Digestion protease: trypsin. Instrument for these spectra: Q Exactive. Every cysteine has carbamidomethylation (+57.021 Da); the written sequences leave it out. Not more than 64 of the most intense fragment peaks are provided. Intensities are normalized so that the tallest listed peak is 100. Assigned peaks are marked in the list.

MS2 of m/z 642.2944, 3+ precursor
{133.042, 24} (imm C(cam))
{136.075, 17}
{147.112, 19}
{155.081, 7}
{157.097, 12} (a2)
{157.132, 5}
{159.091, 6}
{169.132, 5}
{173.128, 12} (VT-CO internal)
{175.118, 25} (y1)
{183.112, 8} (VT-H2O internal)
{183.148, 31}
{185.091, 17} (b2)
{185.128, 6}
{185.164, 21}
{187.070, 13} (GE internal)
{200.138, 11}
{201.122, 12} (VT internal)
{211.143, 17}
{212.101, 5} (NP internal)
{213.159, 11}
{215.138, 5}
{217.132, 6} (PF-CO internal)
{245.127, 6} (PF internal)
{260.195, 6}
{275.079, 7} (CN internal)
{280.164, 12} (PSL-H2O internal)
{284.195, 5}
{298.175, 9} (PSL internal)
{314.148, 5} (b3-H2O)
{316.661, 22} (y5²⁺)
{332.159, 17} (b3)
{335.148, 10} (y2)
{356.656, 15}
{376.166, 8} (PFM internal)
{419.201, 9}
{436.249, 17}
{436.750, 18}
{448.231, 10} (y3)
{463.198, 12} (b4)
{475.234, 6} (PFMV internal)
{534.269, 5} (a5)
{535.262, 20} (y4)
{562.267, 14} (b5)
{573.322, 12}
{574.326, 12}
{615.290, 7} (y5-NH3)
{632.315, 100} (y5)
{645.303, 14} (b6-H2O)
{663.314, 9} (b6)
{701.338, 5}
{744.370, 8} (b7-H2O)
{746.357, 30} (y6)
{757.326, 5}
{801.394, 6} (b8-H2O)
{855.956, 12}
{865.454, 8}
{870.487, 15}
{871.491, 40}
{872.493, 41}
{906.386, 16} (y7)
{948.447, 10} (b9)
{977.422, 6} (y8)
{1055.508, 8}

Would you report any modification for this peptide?
No, none to report.

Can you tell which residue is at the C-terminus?
Arginine (R).

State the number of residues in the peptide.
The peptide is 17 residues long.

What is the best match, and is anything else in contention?
1) SPFMVTVGEACNPSLCR, probability 0.99